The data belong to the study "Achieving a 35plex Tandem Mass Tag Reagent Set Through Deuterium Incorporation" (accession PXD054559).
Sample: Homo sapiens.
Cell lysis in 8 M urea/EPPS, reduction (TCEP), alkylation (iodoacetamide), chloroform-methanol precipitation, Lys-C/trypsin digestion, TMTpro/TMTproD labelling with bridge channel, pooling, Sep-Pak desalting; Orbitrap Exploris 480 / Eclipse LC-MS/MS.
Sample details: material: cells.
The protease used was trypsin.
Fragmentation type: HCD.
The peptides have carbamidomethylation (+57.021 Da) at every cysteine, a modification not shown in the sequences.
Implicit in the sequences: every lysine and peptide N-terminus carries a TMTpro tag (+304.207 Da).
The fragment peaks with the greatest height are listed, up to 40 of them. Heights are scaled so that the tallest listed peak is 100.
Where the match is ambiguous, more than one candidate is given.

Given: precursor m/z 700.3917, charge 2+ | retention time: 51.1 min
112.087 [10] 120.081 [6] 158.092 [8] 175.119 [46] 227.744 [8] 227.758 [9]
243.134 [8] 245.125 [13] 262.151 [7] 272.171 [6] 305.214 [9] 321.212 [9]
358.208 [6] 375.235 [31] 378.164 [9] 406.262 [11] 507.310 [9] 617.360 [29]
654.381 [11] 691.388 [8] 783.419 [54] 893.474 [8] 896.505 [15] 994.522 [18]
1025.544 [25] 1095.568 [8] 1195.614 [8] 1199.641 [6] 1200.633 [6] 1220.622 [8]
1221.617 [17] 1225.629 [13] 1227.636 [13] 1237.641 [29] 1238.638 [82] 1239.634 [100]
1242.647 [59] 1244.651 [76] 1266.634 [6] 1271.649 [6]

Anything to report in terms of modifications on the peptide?
No reportable modification.

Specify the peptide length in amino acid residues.
Its length is 9 residues.

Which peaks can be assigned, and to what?
175.12 y1, 262.15 y2, 375.24 y3, 617.36 y5, 893.47 y7, 994.52 y8, 406.26 b1, 507.31 b2, 654.38 b3, 783.42 b4, 896.51 b5, 1025.54 b6, 158.09 y1-17, 245.13 y2-17, 358.21 y3-17, 691.39 parent-18^2+, 378.16 internal-TFE, 112.09 immonium R-17, 120.08 immonium F, 305.21 intact tag

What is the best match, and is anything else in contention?
TTFEIEISR (prob. 0.99)

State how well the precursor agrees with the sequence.
Calculated m/z: 700.3912; error: +0.7 ppm.